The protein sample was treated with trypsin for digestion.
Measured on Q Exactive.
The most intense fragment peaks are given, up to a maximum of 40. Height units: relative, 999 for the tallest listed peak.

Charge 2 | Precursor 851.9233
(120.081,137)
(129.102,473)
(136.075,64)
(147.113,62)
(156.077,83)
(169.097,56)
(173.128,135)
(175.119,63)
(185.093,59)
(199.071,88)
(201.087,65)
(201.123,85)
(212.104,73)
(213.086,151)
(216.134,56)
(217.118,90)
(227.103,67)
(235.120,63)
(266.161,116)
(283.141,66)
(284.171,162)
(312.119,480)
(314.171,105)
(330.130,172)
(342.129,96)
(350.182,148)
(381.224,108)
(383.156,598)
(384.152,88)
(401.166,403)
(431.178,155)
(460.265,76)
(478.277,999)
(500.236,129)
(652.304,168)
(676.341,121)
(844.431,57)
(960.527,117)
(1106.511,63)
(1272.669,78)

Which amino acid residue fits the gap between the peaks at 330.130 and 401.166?
Here the gap is 71.036, a match for alanine (A) with its residue mass of 71.037.

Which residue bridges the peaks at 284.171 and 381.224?
Peak-to-peak difference 97.053; matches proline (P), residue mass 97.053.

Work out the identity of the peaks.
129.102 -> y(1)-H2O; 147.113 -> y(1); 169.097 -> int PA; 173.128 -> int TV-CO; 201.087 -> a(2); 201.123 -> int TV; 212.104 -> int NP; 235.120 -> int PH; 266.161 -> y(2)-H2O; 283.141 -> int NPA; 284.171 -> y(2); 312.119 -> b(3)-H2O; 330.130 -> b(3); 381.224 -> y(3); 383.156 -> b(4)-H2O; 401.166 -> b(4); 460.265 -> y(4)-H2O; 478.277 -> y(4); 500.236 -> b(5); 960.527 -> y(9)

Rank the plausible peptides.
(+42.01)-ADTAVENPANTVPPHK (secure, 99%)

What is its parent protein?
26S proteasome regulatory subunit 6B homolog (AA0117_g757, A0A177DVH9, Alternaria alternata), residues 2 to 17.